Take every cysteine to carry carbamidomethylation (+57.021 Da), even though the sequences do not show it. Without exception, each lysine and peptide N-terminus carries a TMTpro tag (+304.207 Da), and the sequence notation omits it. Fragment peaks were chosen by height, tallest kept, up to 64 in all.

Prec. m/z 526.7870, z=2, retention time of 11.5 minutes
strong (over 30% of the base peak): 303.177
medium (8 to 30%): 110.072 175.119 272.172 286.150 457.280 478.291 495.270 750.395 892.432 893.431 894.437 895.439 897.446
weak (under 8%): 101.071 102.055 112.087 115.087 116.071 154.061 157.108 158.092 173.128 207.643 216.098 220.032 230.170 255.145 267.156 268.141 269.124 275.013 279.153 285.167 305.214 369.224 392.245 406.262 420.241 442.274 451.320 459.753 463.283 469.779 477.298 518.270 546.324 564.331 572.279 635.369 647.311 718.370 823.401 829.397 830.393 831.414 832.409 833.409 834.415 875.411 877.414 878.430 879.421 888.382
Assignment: TASADQR
Estimated confidence: firm
Also possible: n/a
Mods: only the fixed ones | Chemical formula: C36[13C]7H74N12[15N]2O16 | Theoretical neutral mass: 1051.5583 Da | Intensity explained: 45% | Bond coverage: 6 of 6 | Residues the ladder does not order: none
Peak identities: 303.177 = y2, 175.119 = y1, 750.395 = b5, 286.150 = y2-NH3, 112.087 = R-NH3 immonium, 564.331 = b3, 158.092 = y1-NH3, 285.167 = y2-H2O, 305.214 = intact tag, 635.369 = b4, 406.262 = b1, 477.298 = b2, 101.071 = Q immonium, 518.270 = p-NH3++, 157.108 = y1-H2O, 546.324 = b3-H2O, 647.311 = y6

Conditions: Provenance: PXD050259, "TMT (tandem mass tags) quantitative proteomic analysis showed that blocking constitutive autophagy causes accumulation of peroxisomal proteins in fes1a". The sample comes from Arabidopsis thaliana. Sample conditions: material: seedlings; medium: MS solid medium. The proteins underwent trypsin digestion. For these measurements the instrument was Q Exactive HF and fragmentation was done by HCD.